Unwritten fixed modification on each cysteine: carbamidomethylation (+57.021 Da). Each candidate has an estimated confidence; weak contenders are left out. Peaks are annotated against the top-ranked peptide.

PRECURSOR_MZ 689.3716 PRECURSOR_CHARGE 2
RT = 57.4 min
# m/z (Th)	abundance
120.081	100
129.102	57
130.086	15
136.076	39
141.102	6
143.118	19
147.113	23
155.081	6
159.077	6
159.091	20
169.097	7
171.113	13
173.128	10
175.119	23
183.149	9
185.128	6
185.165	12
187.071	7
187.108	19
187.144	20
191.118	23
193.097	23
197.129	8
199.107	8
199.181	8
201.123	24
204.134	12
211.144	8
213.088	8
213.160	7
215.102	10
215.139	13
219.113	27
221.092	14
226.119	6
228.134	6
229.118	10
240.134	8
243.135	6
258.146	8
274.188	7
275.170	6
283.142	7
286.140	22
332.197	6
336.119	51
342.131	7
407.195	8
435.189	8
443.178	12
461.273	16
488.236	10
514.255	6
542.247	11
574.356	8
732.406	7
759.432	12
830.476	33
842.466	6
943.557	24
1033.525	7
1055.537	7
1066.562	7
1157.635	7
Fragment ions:
y1-H2O	129.102
b3	336.119
Y immonium	136.076
y9	830.476
a2	193.097
y1	147.113
y2-NH3	187.108
y5	461.273
y1-NH3	130.086
b2	221.092
y8	759.432
y2	204.134
y6	574.356
internal IGS	258.146
internal IGS-H2O	240.134
Match: GYDIVANAIGSLGK
Probability correct: 0.70
Next best: GYDVIANAIGSLGK, 0.30

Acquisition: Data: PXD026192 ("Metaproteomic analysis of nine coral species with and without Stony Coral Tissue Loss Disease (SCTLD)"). Conditions of this sample: organism: Meandrina meandrites; material: coral nubbin (tissue with skeleton). Digested with trypsin. The mass spectrometer was Orbitrap Fusion Lumos.